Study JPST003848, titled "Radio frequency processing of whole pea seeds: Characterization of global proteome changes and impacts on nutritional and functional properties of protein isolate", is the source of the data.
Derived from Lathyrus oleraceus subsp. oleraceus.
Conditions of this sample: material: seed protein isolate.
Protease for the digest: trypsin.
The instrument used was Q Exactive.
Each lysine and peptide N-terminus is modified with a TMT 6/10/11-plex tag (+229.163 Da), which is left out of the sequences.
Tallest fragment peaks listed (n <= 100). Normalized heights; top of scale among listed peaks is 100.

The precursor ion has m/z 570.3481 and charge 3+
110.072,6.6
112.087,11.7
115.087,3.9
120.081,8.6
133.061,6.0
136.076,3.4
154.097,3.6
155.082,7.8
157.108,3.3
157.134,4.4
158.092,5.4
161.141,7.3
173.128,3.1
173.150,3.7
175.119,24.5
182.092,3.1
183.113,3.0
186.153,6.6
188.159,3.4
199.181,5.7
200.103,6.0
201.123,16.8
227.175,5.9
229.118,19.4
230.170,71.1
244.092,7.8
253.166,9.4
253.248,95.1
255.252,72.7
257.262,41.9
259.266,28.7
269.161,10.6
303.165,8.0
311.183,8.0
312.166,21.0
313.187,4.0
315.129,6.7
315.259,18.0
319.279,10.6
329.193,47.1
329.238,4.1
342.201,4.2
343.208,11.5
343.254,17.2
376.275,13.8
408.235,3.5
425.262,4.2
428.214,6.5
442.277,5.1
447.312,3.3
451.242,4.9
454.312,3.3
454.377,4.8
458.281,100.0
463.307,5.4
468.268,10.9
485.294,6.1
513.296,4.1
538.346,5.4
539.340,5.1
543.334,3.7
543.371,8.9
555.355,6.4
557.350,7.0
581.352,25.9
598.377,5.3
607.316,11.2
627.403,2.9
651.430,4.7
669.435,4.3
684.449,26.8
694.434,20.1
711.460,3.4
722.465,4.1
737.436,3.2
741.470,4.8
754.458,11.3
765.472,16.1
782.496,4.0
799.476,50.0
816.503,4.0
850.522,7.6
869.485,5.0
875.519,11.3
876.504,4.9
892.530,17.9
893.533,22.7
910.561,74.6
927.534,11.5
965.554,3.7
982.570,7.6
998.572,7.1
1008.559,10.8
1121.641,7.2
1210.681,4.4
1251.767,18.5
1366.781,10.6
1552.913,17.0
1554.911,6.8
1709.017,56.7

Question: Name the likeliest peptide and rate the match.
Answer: IDILDQALLRPGR
Confidence: 99%

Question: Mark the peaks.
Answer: 112.087 (imm R-17), 155.082 (internal-PG), 157.108 (y1-18), 158.092 (y1-17), 175.119 (y1), 199.181 (internal-IL-28), 200.103 (internal-QA), 201.123 (internal-DI-28), 227.175 (internal-IL), 229.118 (internal-DI), 230.170 (whole tag), 244.092 (internal-DQ), 311.183 (y3-18), 312.166 (y3-17), 313.187 (internal-QAL), 315.129 (internal-DQA), 315.259 (a1), 329.193 (y3), 342.201 (internal-DIL), 343.254 (b1), 428.214 (internal-LDQA), 454.312 (internal-ALLR), 458.281 (b2), 468.268 (y4-17), 485.294 (y4), 513.296 (y9^2+), 543.371 (a3), 581.352 (y5-17), 598.377 (y5), 684.449 (b4), 694.434 (y6-17), 711.460 (y6), 765.472 (y7-17), 782.496 (y7), 799.476 (b5), 893.533 (y8-17), 910.561 (y8), 927.534 (b6), 998.572 (b7), 1008.559 (y9-17), 1121.641 (y10-17), 1366.781 (y12), 1709.017 (precursor)

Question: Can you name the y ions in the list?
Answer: y1, y3, y4, y5, y6, y7, y8, y9 and y12.

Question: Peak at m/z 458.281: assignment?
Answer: Peak m/z 458.281 -> b2: the first 2 residues (ID), charge 1+.

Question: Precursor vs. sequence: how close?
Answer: Since the calculated m/z is 570.3472, the error works out to +1.5 ppm.